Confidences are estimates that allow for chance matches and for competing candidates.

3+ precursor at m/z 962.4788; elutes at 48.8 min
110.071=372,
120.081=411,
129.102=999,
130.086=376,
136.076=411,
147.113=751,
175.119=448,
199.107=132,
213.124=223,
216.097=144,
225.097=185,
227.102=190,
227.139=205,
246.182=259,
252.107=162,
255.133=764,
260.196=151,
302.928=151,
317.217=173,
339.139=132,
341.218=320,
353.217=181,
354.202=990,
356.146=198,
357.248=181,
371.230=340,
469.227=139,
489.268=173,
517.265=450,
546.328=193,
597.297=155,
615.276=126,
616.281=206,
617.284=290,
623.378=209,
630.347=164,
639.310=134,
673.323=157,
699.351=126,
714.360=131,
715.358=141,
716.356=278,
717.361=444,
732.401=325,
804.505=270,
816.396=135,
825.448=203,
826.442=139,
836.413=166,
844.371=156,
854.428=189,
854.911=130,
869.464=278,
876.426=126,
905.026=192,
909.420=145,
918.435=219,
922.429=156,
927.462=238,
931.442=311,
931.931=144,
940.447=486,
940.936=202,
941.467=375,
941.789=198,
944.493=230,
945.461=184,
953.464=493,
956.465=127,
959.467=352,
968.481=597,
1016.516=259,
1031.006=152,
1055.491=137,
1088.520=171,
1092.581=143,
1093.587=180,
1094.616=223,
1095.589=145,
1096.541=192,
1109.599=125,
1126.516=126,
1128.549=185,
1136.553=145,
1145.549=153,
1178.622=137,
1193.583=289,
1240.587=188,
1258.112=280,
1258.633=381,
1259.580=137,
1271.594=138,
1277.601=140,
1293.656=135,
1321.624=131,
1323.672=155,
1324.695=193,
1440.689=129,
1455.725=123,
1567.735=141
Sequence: [Delta:H(2)C(2)]-LDVYLSHNPAGTSVQNM[Oxidation]FHWTQAVK 90%
Calculated monoisotopic mass: 2884.3966 Da | Error: +6.2 ppm | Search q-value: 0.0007 | From protein: Gastric triacylglycerol lipase (LIPF, P07098) | Protein positions: 275-299 | Observed mass: 2884.415 Da | Stretches of unproven order: L1-D2, S6-H7, P9-A10, T12-Q15, N16-M17, T21-Q22
Assignments: 129.102 -> y1-H2O+, 354.202 -> b3+, 255.133 -> b2+, 147.113 -> y1+, 968.481 -> b8+, 517.265 -> b4+, 120.081 -> imm F, 136.076 -> imm Y, 130.086 -> y1-NH3+, 110.071 -> imm H, 959.467 -> y17++, 732.401 -> y6+, 1193.583 -> b11+, 1258.112 -> y22-NH3++, 869.464 -> y7+, 246.182 -> y2+, 1016.516 -> y8+, 927.462 -> y17-CH4SO++, 227.139 -> a2+, 546.328 -> y5+, 854.428 -> b7+, 1128.549 -> y20++, 317.217 -> y3+, 489.268 -> a4+, 836.413 -> b7-H2O+, 630.347 -> b5+, 597.297 -> b11++, 1145.549 -> y9-H2O+, 1136.553 -> b10+, 1277.601 -> y10+, 826.442 -> a7+, 1259.580 -> y10-H2O+, 639.310 -> y10++, 339.139 -> int SHN, 956.465 -> precursor-H2O+++

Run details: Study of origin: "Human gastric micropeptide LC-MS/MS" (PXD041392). Source organism: Homo sapiens. The sample: extract: 3-10 kDa ultrafiltration fraction. The digesting enzyme was trypsin. Acquisition details: instrument Orbitrap Fusion Lumos, fragmentation HCD.